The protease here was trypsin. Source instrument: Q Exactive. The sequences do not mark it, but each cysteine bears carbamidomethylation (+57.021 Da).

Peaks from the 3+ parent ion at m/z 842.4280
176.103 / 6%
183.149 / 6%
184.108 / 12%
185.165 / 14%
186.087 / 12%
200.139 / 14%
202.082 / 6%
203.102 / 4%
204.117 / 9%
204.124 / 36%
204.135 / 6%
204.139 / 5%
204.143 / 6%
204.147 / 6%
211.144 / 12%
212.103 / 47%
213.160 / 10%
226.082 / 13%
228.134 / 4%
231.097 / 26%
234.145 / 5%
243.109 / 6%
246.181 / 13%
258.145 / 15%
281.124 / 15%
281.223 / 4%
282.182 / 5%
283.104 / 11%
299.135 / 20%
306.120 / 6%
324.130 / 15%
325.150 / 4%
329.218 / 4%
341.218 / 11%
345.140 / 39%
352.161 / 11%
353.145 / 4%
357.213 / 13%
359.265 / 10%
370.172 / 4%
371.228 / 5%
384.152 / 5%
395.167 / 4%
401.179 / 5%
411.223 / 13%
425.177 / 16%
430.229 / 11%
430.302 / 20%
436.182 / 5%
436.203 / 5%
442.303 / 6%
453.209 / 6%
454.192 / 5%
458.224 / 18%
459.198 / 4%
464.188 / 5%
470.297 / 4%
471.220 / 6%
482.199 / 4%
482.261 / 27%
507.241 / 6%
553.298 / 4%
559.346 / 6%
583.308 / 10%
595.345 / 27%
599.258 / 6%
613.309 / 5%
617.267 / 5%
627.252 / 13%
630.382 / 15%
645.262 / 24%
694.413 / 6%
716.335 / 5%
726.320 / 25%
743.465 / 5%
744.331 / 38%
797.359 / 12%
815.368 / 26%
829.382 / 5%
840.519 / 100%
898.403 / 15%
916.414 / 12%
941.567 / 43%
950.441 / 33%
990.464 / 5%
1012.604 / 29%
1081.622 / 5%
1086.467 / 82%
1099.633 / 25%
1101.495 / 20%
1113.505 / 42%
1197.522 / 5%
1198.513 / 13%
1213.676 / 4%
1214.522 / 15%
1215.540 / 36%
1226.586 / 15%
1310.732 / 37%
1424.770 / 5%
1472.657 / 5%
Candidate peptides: unassigned